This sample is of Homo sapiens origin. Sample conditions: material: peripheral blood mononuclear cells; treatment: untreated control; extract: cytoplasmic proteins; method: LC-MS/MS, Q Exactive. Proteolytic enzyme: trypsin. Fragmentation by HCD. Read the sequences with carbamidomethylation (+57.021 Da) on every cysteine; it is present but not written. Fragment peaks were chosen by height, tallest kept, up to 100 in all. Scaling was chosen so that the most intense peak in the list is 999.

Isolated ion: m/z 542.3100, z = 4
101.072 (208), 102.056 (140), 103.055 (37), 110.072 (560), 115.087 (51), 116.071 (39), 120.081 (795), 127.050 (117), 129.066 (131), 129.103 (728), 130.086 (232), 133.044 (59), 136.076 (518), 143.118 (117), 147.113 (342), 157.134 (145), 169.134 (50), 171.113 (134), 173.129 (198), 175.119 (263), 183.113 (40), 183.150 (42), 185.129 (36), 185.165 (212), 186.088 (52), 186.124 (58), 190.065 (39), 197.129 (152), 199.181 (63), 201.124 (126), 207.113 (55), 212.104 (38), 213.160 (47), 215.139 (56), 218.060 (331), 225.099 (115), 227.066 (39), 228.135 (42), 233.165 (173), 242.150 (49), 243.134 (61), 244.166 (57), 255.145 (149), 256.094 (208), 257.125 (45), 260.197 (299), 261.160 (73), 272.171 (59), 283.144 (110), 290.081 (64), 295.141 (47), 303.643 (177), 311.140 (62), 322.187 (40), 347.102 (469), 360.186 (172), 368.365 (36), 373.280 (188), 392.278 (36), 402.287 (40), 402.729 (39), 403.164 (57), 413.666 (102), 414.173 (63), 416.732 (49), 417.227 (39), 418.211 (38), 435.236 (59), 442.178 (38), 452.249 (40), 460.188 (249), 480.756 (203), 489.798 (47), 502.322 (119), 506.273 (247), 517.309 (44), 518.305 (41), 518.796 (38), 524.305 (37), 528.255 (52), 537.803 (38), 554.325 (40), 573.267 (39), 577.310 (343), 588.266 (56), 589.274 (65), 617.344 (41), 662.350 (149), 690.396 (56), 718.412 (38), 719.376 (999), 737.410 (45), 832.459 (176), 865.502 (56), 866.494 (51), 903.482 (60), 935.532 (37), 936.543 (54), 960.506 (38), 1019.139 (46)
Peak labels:
* 147.113 = y1
* 260.197 = y2
* 373.280 = y3
* 502.322 = y4
* 662.350 = y5
* 719.376 = y6
* 360.186 = y6(2+)
* 832.459 = y7
* 416.732 = y7(2+)
* 903.482 = y8
* 452.249 = y8(2+)
* 960.506 = y9
* 480.756 = y9(2+)
* 171.113 = b2
* 718.412 = b6
* 865.502 = b7
* 489.798 = b8(2+)
* 129.103 = y1-H2O
* 130.086 = y1-NH3
* 143.118 = a2
* 537.803 = precursor-NH3(4+)
* 186.088 = internal GAG
* 228.135 = internal VGA
* 242.150 = internal GAI
* 257.125 = internal GAGA
* 347.102 = internal GCE
* 403.164 = internal CEL
* 460.188 = internal IGCE
* 101.072 = Q immonium
* 102.056 = E immonium
* 120.081 = F immonium
* 133.044 = C(cam) immonium
* 136.076 = Y immonium
Match: LGKQKYFLVGAGAIGCELLK picked at isotope +1
Assignment confidence: high
Molecular formula: C100H165N25O26S | Residues whose order the peaks leave open: L1-G2, K3-Y6, V9-A11